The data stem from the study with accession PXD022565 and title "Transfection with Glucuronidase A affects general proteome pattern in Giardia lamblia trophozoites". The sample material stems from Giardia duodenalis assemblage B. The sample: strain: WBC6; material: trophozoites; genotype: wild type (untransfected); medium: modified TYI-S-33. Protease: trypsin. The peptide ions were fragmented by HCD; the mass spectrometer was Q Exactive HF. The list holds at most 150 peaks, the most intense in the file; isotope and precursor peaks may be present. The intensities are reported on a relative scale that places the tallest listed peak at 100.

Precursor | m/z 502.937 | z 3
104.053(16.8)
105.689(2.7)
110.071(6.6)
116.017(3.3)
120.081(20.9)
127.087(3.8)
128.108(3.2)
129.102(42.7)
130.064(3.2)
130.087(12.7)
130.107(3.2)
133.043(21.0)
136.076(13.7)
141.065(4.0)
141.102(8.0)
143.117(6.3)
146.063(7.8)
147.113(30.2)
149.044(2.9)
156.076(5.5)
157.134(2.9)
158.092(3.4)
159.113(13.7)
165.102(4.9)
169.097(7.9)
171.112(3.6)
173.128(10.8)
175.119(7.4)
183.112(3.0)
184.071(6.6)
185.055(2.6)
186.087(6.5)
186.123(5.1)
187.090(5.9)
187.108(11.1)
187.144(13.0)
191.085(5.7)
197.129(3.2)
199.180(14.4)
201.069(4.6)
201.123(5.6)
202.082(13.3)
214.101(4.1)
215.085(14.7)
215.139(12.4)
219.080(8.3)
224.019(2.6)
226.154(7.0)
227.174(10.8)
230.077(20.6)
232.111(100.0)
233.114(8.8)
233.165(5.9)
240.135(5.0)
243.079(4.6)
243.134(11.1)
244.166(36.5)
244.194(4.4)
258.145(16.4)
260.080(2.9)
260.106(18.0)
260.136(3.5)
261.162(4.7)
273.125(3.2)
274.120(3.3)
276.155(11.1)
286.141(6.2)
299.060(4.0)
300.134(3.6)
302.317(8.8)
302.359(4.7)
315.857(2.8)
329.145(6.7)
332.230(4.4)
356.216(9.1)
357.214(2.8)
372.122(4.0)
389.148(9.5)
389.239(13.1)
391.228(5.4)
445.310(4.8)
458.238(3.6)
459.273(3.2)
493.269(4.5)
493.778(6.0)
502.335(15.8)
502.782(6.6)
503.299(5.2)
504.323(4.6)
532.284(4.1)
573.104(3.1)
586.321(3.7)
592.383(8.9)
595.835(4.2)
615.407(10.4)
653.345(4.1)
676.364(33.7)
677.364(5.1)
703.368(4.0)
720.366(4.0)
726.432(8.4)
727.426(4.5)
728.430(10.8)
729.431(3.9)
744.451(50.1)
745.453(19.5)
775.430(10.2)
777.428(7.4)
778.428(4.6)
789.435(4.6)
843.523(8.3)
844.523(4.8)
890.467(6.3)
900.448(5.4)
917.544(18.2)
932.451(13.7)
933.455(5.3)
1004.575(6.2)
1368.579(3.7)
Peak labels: {"147.113": "y1 +K", "332.230": "y3 +GK", "445.310": "y4 +I", "592.383": "y5 +F", "917.544": "y8 +PDI", "459.273": "y8^2+", "1004.575": "y9 +S", "219.080": "b2 +MS", "129.102": "y1-H2O", "130.087": "y1-NH3", "493.778": "y9-H2O^2+", "586.321": "y11-H2O^2+", "201.069": "b2-H2O", "300.134": "b3-H2O", "191.085": "a2", "104.053": "immonium M", "120.081": "immonium F", "130.107": "y1-H2O 13C"}
Match: MSVANSPDIFIGKK - confident, 99%
Elemental formula: C67H111N17O20S; Theoretical neutral mass: 1505.7912 Da; Bond coverage: 7 of 13; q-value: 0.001; Precursor neutral mass: 1505.789 Da; Order not shown by the fragments: M1-S2, V3-N5, P7-I9, G12-K13